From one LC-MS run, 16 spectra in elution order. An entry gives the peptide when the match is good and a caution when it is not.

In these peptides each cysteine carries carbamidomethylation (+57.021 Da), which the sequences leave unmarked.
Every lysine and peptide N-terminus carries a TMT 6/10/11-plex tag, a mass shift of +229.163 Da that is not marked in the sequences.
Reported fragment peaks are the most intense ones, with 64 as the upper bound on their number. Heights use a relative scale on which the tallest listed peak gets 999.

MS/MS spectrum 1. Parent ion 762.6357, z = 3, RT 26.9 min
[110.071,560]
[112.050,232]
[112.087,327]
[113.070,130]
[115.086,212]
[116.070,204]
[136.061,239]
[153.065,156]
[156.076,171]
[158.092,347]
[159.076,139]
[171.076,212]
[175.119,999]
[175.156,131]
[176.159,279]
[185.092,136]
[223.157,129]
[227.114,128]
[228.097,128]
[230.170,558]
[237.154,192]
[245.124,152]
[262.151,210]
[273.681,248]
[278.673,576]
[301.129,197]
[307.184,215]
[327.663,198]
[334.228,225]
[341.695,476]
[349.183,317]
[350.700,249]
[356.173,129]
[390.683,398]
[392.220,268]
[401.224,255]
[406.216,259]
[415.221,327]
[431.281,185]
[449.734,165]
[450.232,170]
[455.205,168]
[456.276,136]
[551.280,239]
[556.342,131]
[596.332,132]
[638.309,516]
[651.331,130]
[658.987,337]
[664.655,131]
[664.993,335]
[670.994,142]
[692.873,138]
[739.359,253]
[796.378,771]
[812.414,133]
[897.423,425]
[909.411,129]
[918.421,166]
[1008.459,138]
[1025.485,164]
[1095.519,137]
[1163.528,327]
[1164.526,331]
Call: SRT(+79.97)GS(+79.97)ESS(+79.97)QTGTSTTSSR [medium, 65%] or SRT(+79.97)GS(+79.97)ES(+79.97)SQTGTSTTSSR [very low, 30%]
Localization is not certain.
Species: Homo sapiens
Assignments for the first candidate:
mz,ion
175.12,y1
262.15,y2
349.18,y3
450.23,y4
551.28,y5
638.31,y6
739.36,y7
796.38,y8
897.42,y9
1025.49,y10
237.15,b2^2+
327.66,b3^2+
356.17,b4^2+
158.09,y1-NH3
245.12,y2-NH3
1008.46,y10-NH3
456.28,b2-NH3
556.34,b3-H3PO4
278.67,b3-H3PO4^2+
307.18,b4-H3PO4^2+
390.68,b5-H3PO4^2+
909.41,b6-H3PO4
455.21,b6-H3PO4^2+
159.08,int TG
112.09,imm. R-NH3
230.17,whole tag

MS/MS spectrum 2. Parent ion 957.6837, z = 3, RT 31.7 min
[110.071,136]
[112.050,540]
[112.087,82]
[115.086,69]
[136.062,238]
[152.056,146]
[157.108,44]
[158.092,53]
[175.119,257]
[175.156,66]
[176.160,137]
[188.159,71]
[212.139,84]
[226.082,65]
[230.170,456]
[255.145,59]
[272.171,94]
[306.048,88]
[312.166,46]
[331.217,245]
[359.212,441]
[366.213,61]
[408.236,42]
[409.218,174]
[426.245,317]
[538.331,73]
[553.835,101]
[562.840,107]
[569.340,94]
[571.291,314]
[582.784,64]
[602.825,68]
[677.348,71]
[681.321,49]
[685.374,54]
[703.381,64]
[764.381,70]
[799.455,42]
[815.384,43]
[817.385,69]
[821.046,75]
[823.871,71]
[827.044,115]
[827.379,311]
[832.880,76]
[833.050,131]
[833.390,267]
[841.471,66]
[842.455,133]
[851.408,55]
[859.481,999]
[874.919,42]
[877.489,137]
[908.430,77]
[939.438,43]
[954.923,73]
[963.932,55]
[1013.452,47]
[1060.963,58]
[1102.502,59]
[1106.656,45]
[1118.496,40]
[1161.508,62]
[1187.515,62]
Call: EPDSGSHS(+79.97)RQS(+79.97)S(+79.97)T(+79.97)DSSGGHPGPR [very low, 20%] or EPDSGSHS(+79.97)RQSS(+79.97)T(+79.97)DS(+79.97)SGGHPGPR [very low, 10%] or EPDSGSHS(+79.97)RQS(+79.97)S(+79.97)TDS(+79.97)SGGHPGPR [very low, 10%] or EPDS(+79.97)GSHSRQS(+79.97)S(+79.97)T(+79.97)DSSGGHPGPR [very low, 5%]
Localization is not certain.
Assignments for the first candidate:
mz,ion
175.12,y1
272.17,y2
426.25,y4
677.35,y7
764.38,y8
851.41,y9
359.21,b1
571.29,b3
939.44,b7
157.11,y1-H2O
158.09,y1-NH3
255.15,y2-NH3
312.17,y3-NH3
408.24,y4-H2O
409.22,y4-NH3
582.78,b9-H3PO4^2+
331.22,a1
110.07,imm. H
112.09,imm. R-NH3
230.17,whole tag

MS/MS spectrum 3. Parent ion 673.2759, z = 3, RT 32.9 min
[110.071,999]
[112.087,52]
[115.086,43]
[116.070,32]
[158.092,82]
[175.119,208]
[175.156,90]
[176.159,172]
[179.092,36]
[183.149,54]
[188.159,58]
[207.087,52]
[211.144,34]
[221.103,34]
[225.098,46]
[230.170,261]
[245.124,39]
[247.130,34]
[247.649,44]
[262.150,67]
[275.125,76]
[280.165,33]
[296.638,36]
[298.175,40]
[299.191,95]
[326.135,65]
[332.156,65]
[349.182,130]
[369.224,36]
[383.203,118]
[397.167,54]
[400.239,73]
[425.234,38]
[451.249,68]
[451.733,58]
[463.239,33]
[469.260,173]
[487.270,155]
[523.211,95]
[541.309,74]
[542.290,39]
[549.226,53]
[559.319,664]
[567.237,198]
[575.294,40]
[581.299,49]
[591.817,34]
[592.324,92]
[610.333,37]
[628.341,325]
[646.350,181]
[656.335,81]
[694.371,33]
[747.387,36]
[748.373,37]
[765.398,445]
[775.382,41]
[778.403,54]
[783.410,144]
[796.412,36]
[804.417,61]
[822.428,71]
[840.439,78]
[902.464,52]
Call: S(+79.97)TS(+79.97)PAGQHHS(+79.97)PISSR [fairly high, 90%] or ST(+79.97)S(+79.97)PAGQHHS(+79.97)PISSR [very low, 5%]
Localization is not certain.
Species: Homo sapiens
Assignments for the first candidate:
mz,ion
175.12,y1
262.15,y2
349.18,y3
559.32,y5
280.17,y5^2+
397.17,b1
158.09,y1-NH3
245.12,y2-NH3
332.16,y3-NH3
541.31,y5-H2O
542.29,y5-NH3
628.34,y6-H3PO4
765.40,y7-H3PO4
383.20,y7-H3PO4^2+
902.46,y8-H3PO4
451.73,y8-H3PO4^2+
400.24,b2-H3PO4
567.24,b3-H3PO4
183.15,int PI-CO
211.14,int PI
247.13,int HH-CO
275.13,int HH
298.18,int PIS
110.07,imm. H
112.09,imm. R-NH3
230.17,whole tag

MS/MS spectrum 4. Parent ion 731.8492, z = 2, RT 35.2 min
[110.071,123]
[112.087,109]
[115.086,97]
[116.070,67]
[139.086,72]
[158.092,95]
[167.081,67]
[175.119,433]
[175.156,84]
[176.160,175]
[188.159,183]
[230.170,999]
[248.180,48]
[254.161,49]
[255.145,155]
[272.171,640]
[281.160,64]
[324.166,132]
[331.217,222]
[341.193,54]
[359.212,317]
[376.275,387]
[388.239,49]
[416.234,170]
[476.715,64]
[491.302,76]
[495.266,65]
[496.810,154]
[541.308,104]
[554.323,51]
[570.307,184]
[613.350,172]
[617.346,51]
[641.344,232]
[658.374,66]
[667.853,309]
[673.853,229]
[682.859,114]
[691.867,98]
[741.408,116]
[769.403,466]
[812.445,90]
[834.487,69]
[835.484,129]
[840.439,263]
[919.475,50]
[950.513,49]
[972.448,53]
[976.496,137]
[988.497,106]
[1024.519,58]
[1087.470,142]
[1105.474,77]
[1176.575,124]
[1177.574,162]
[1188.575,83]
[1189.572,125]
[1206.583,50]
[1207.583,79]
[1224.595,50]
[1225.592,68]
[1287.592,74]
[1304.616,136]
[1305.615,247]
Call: EGPGAQAPSS(+79.97)PR [high, 98%]
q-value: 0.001 | Species: Homo sapiens
Assignments:
mz,ion
175.12,y1
272.17,y2
359.21,b1
416.23,b2
570.31,b4
641.34,b5
769.40,b6
840.44,b7
1024.52,b9
158.09,y1-NH3
254.16,y2-H2O
255.15,y2-NH3
341.19,y3-H3PO4
919.48,b8-H2O
331.22,a1
388.24,a2
613.35,a5
741.41,a6
812.45,a7
682.86,prec-H3PO4^2+
112.09,imm. R-NH3
230.17,whole tag

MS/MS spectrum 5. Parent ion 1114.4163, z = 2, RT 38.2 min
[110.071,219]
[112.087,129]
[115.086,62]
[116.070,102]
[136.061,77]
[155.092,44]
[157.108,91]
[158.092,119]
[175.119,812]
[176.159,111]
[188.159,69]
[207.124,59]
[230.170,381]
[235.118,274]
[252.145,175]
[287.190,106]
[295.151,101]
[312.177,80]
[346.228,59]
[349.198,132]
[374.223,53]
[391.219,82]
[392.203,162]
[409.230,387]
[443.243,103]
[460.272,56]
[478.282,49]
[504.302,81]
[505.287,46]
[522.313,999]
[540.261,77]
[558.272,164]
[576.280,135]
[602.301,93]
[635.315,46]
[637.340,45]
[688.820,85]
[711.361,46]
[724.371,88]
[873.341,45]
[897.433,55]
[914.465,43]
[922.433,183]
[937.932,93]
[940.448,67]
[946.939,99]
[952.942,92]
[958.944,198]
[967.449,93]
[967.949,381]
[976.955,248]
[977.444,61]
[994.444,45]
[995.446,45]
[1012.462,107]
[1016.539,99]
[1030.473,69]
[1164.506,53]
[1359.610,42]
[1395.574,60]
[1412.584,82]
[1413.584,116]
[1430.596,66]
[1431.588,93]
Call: GSSDGRGS(+79.97)DS(+79.97)ES(+79.97)DLPHR [low, 50%] or GSS(+79.97)DGRGS(+79.97)DS(+79.97)ESDLPHR [very low, 20%] or GSS(+79.97)DGRGS(+79.97)DSES(+79.97)DLPHR [very low, 5%]
Localization is not certain.
Assignments for the first candidate:
mz,ion
175.12,y1
312.18,y2
409.23,y3
522.31,y4
637.34,y5
287.19,b1
374.22,b2
576.28,b4
157.11,y1-H2O
158.09,y1-NH3
295.15,y2-NH3
391.22,y3-H2O
392.20,y3-NH3
504.30,y4-H2O
505.29,y4-NH3
443.24,b3-H2O
558.27,b4-H2O
1030.47,b9-H3PO4
346.23,a2
207.12,int PH-CO
235.12,int PH
110.07,imm. H
112.09,imm. R-NH3
230.17,whole tag

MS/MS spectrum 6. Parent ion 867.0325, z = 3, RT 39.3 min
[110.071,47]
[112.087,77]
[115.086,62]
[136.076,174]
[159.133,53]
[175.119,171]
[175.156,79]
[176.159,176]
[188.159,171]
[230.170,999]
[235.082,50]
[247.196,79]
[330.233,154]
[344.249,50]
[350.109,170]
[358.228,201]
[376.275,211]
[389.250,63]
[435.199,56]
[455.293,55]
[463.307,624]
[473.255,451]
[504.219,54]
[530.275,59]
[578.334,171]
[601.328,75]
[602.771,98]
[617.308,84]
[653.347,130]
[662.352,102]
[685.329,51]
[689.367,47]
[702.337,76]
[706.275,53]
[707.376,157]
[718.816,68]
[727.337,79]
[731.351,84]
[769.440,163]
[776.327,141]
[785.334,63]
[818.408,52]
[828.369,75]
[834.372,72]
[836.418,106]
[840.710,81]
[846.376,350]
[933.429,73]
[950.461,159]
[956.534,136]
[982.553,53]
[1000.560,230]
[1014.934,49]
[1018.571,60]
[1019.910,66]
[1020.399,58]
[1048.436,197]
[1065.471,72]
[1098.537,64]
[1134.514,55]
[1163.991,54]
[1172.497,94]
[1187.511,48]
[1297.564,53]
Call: QN(+0.98)GSNDSDRY(+79.97)SDNEEDSK [fairly high, 90%]
Species: Homo sapiens
Assignments:
mz,ion
376.28,y1
463.31,y2
578.33,y3
707.38,y4
836.42,y5
950.46,y6
776.33,y10^2+
358.23,b1
473.26,b2
530.28,b3
617.31,b4
731.35,b5
846.38,b6
1048.44,b8
602.77,b9^2+
689.37,y4-H2O
818.41,y5-H2O
1134.51,y8-H2O
828.37,b6-H2O
1187.51,b9-NH3
330.23,a1
834.37,prec-H3PO4^3+
112.09,imm. R-NH3
136.08,imm. Y
230.17,whole tag

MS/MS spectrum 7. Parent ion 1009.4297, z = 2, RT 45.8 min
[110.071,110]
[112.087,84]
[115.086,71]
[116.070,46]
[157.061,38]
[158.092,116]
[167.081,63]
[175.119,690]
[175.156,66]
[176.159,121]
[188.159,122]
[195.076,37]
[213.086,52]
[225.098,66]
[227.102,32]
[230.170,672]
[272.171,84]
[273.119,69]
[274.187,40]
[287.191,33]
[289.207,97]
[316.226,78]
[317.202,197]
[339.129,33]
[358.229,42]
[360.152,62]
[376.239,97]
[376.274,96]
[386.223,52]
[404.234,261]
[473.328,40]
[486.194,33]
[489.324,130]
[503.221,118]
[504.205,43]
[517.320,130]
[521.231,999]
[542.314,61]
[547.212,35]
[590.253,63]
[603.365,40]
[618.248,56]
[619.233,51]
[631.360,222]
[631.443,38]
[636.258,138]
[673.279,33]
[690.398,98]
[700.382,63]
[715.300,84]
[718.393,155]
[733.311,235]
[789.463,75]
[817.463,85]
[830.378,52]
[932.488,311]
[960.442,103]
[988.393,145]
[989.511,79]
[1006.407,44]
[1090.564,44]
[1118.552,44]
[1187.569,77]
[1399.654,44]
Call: SSINSVDGESPN(+0.98)GS(+79.97)SDR [fairly high, 90%]
Species: Homo sapiens
Assignments:
mz,ion
175.12,y1
317.20,b1
404.23,b2
517.32,b3
631.36,b4
718.39,b5
817.46,b6
932.49,b7
989.51,b8
1118.55,b9
158.09,y1-NH3
273.12,y2-NH3
360.15,y3-NH3
503.22,y5-H3PO4
618.25,y6-H3PO4
715.30,y7-H3PO4
988.39,y10-H3PO4
386.22,b2-H2O
700.38,b5-H2O
1187.57,b10-H2O
1399.65,b12-H2O
289.21,a1
376.24,a2
489.32,a3
603.37,a4
690.40,a5
789.46,a6
1090.56,a9
960.44,prec-H3PO4^2+
213.09,int PN(+0.98)
112.09,imm. R-NH3
230.17,whole tag

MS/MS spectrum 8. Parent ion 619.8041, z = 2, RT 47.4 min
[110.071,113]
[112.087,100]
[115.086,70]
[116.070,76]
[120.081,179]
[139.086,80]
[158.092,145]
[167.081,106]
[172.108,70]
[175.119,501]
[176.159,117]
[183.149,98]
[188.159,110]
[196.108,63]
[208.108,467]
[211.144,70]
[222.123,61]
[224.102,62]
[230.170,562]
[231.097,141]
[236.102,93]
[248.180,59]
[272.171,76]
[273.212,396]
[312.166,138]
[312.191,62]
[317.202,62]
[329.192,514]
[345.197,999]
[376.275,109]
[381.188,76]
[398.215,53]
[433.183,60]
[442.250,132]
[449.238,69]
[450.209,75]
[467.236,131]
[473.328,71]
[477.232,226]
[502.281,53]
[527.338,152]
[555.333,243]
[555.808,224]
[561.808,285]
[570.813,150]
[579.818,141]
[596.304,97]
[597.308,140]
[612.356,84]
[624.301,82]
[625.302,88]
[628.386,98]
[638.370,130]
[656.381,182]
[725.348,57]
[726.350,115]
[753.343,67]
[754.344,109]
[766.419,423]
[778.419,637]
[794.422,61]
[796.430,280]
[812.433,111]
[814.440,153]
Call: DPLTSS(+79.97)PGR [fairly high, 95%]
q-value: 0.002 | Species: Homo sapiens
Assignments:
mz,ion
175.12,y1
329.19,y3
345.20,b1
442.25,b2
555.33,b3
656.38,b4
158.09,y1-NH3
312.17,y3-NH3
398.22,y4-H3PO4
796.43,y8-H3PO4
638.37,b4-H2O
812.43,b6-H3PO4
317.20,a1
527.34,a3
628.39,a4
570.81,prec-H3PO4^2+
312.19,int PLT
112.09,imm. R-NH3
230.17,whole tag

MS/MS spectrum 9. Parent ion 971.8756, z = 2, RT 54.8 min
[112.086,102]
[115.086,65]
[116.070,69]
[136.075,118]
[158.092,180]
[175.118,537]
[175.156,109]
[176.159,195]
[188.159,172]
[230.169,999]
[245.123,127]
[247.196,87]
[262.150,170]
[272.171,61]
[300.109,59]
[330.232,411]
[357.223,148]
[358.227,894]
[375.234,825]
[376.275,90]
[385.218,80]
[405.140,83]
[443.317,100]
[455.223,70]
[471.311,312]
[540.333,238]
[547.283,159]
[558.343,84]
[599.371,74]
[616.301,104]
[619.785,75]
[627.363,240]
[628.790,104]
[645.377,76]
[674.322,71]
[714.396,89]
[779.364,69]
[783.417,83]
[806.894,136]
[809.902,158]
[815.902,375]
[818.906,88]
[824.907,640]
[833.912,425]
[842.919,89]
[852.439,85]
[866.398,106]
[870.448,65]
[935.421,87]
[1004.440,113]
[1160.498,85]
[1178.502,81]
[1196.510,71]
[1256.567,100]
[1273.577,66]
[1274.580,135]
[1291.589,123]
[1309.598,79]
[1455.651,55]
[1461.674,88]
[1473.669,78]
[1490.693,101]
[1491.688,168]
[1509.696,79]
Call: QLSSS(+79.97)S(+79.97)SYS(+79.97)GDISR [medium, 75%] or QLSS(+79.97)SS(+79.97)SYS(+79.97)GDISR [very low, 15%]
Localization is not certain.
Species: Homo sapiens
Assignments for the first candidate:
mz,ion
175.12,y1
262.15,y2
375.23,y3
547.28,y5
358.23,b1
471.31,b2
558.34,b3
645.38,b4
158.09,y1-NH3
245.12,y2-NH3
357.22,y3-H2O
616.30,y6-H3PO4
779.36,y7-H3PO4
866.40,y8-H3PO4
540.33,b3-H2O
627.36,b4-H2O
714.40,b5-H3PO4
330.23,a1
443.32,a2
112.09,imm. R-NH3
136.08,imm. Y
230.17,whole tag

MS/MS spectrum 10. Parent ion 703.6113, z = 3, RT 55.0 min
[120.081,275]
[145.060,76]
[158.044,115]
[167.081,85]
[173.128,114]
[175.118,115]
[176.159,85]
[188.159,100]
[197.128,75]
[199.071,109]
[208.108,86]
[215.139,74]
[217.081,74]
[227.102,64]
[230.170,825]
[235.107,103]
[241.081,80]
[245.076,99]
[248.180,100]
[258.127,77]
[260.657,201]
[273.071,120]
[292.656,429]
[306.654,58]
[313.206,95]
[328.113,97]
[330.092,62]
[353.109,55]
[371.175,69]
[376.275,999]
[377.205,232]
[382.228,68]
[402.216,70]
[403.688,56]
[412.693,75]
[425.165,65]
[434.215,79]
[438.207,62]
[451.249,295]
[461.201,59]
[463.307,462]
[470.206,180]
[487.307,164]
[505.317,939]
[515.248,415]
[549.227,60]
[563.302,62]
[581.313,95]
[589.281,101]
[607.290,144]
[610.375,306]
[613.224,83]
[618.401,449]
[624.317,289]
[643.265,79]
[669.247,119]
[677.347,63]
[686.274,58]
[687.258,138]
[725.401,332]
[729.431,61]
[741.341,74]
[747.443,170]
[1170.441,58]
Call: M(+15.99)S(+79.97)S(+79.97)PET(+79.97)DEEIEK [high, 98%]
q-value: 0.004 | Species: Homo sapiens
Assignments:
mz,ion
376.28,y1
505.32,y2
618.40,y3
747.44,y4
377.21,b1
487.31,y2-H2O
729.43,y4-H2O
613.22,b3-H3PO4
230.17,whole tag

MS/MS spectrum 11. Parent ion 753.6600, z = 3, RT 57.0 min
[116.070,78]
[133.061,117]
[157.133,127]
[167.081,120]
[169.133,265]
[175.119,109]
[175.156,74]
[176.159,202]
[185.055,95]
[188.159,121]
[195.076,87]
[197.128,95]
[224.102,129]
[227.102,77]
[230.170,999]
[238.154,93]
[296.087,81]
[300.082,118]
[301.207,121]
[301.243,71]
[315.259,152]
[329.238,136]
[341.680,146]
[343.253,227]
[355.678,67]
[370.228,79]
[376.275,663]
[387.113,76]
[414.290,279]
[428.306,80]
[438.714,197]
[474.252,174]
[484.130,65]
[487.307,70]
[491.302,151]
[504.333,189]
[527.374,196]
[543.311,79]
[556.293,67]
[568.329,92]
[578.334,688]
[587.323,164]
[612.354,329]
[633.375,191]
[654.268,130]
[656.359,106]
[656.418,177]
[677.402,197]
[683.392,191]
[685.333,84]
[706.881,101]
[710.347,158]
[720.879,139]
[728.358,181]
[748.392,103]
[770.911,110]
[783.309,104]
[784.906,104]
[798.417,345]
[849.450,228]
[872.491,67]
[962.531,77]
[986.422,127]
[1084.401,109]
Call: IALESEGRPEEQM(+15.99)ES(+79.97)DN [high, 99%]
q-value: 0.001 | Species: Homo sapiens
Assignments:
mz,ion
133.06,y1
343.25,b1
414.29,b2
527.37,b3
656.42,b4
872.49,b6
543.31,b8^2+
656.36,b10^2+
720.88,b11^2+
784.91,b12^2+
315.26,a1
230.17,whole tag

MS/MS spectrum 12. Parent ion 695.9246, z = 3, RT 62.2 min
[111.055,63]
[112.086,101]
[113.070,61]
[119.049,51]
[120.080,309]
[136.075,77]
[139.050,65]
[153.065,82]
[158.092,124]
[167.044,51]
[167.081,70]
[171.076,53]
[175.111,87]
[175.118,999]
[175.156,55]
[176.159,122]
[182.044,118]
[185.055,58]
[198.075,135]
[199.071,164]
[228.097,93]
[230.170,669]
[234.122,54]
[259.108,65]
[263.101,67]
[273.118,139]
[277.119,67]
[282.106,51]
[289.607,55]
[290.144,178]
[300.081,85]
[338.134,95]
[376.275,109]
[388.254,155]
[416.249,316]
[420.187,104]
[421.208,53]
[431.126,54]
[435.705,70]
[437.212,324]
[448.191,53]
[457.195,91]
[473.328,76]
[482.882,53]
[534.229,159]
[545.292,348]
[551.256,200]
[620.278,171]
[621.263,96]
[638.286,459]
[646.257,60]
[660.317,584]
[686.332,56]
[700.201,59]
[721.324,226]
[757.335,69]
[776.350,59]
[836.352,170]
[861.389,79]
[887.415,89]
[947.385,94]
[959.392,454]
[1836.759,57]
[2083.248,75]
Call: WEDDS(+79.97)DEDM(+15.99)SNFDR [high, 98%]
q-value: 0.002 | Species: Homo sapiens
Assignments:
mz,ion
175.12,y1
290.14,y2
437.21,y3
551.26,y4
638.29,y5
416.25,b1
545.29,b2
660.32,b3
158.09,y1-NH3
273.12,y2-NH3
420.19,y3-NH3
534.23,y4-NH3
620.28,y5-H2O
621.26,y5-NH3
721.32,y6-CH4SO
836.35,y7-CH4SO
757.34,b4-H2O
959.39,b6-H3PO4
388.25,a1
263.10,int FD
112.09,imm. R-NH3
120.08,imm. F
230.17,whole tag

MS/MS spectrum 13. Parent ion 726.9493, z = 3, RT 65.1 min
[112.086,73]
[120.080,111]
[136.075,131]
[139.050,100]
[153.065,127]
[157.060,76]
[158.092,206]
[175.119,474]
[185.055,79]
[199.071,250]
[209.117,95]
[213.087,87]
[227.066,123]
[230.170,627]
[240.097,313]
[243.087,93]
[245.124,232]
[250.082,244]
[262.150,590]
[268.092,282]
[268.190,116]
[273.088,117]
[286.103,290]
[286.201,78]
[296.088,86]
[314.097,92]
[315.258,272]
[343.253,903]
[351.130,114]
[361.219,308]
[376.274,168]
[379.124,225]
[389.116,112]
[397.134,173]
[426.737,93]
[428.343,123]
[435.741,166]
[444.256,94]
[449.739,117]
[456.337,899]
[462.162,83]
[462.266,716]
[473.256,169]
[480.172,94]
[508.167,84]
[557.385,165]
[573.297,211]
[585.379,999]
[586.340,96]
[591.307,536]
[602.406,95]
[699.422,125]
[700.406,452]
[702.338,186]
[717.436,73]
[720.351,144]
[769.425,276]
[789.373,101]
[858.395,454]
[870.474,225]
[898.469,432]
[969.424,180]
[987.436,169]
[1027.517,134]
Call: LLEDS(+79.97)EES(+79.97)S(+79.97)EETVSR [high, 98%]
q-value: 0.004 | Species: Homo sapiens
Assignments:
mz,ion
175.12,y1
262.15,y2
361.22,y3
462.27,y4
591.31,y5
720.35,y6
343.25,b1
456.34,b2
585.38,b3
700.41,b4
158.09,y1-NH3
245.12,y2-NH3
444.26,y4-H2O
573.30,y5-H2O
702.34,y6-H2O
789.37,y7-H3PO4
769.43,b5-H3PO4
898.47,b6-H3PO4
1027.52,b7-H3PO4
315.26,a1
428.34,a2
557.39,a3
112.09,imm. R-NH3
230.17,whole tag

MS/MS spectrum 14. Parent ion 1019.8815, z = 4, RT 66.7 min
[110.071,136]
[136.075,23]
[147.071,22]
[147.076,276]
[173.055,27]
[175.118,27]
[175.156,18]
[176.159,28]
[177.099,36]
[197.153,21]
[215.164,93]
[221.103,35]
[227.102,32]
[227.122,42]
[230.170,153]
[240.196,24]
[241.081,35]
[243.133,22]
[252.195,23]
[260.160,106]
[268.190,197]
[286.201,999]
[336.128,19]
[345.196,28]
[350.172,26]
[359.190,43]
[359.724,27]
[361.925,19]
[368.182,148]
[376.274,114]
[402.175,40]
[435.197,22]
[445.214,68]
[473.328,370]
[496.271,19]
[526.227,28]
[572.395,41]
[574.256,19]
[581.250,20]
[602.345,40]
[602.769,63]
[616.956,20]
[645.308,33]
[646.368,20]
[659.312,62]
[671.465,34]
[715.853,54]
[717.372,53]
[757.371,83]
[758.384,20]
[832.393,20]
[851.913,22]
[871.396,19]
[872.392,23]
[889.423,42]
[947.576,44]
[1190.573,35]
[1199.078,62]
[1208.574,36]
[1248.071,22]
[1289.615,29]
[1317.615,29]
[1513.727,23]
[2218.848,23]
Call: TRDDGDEEGLLT(+79.97)HS(+79.97)EEELEHS(+79.97)QDT(+79.97)DADDGALQ [fairly high, 90%]
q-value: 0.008 | Species: Homo sapiens
Assignments:
mz,ion
147.08,y1
260.16,y2
602.35,b3
717.37,b4
359.19,b4^2+
889.42,b6
445.21,b6^2+
574.26,b8^2+
602.77,b9^2+
1317.62,b10
659.31,b10^2+
715.85,b11^2+
243.13,y2-NH3
757.37,b5-NH3
872.39,b6-NH3
1513.73,b12-H3PO4
1289.62,a10
110.07,imm. H
230.17,whole tag

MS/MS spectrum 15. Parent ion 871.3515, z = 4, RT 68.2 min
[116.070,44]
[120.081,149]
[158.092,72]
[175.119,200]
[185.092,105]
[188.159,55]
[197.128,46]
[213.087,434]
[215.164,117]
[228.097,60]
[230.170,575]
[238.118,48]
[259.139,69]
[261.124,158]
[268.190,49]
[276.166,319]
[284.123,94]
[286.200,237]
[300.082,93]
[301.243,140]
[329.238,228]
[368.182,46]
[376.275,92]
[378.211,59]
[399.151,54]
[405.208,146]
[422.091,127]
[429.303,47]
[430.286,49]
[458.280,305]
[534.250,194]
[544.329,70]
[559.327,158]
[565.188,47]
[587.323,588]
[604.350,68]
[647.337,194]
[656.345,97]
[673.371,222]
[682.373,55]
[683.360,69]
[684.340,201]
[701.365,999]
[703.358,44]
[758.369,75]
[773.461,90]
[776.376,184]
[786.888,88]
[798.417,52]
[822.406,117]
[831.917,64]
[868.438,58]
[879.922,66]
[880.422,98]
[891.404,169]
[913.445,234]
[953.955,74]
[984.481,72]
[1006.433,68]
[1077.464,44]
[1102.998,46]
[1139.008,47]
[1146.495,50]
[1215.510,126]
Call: VEENPDADS(+79.97)DFDAKS(+79.97)S(+79.97)ADDEIEETR [fairly high, 90%]
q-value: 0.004 | Species: Homo sapiens
Assignments:
mz,ion
175.12,y1
276.17,y2
405.21,y3
534.25,y4
647.34,y5
776.38,y6
891.40,y7
1006.43,y8
1077.46,y9
329.24,b1
458.28,b2
587.32,b3
701.37,b4
798.42,b5
913.45,b6
984.48,b7
158.09,y1-NH3
259.14,y2-NH3
758.37,y6-H2O
1146.50,y10-H3PO4
683.36,b4-H2O
684.34,b4-NH3
301.24,a1
430.29,a2
559.33,a3
673.37,a4
185.09,int PD-CO
213.09,int PD
284.12,int PDA
399.15,int PDAD
429.30,int AK
544.33,int DAK
120.08,imm. F
230.17,whole tag

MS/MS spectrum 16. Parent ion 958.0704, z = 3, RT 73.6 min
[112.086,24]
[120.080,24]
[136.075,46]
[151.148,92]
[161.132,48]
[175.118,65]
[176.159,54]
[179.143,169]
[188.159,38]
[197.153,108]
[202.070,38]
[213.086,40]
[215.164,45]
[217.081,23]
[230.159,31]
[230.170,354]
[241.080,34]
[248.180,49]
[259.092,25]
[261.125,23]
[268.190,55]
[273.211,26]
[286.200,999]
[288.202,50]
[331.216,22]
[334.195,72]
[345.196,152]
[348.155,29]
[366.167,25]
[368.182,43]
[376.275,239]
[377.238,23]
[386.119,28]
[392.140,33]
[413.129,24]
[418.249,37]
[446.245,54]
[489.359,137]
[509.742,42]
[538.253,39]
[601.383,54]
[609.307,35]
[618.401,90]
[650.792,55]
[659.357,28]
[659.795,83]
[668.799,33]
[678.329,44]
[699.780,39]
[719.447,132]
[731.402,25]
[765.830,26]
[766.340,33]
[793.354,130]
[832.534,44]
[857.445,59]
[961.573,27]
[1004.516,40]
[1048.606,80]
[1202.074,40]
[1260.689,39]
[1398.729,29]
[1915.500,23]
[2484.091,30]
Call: DTYS(+79.97)DRSGS(+79.97)SS(+79.97)PDSEITELK [very low, 25%] or DTYS(+79.97)DRSGSS(+79.97)S(+79.97)PDSEITELK [very low, 20%] or DTYS(+79.97)DRS(+79.97)GSSS(+79.97)PDSEITELK [very low, 20%] or DTYS(+79.97)DRS(+79.97)GSS(+79.97)SPDSEITELK [very low, 5%]
Localization is not certain.
Assignments for the first candidate:
mz,ion
376.28,y1
489.36,y2
618.40,y3
719.45,y4
832.53,y5
961.57,y6
1048.61,y7
1260.69,y9
345.20,b1
446.25,b2
609.31,b3
678.33,b4-H3PO4
793.35,b5-H3PO4
418.25,a2
112.09,imm. R-NH3
136.08,imm. Y
230.17,whole tag

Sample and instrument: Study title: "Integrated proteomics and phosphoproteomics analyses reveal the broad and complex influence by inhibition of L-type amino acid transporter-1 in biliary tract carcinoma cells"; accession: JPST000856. The sample originates from Homo sapiens. Four biliary tract cancer cell lines were treated with the LAT1-specific inhibitor JPH203 to examine changes in protein expression and phosphorylation signalling. Treated and control samples of each cell line were labelled with tandem mass tags and analysed as whole proteome and as IMAC-enriched phosphoproteome, each labelled set split into several fractions. Sample details: strain: KKU-100; material: biliary tract cancer cells; extract: IMAC phosphopeptide enrichment. Digestion: trypsin. The data come from Q Exactive.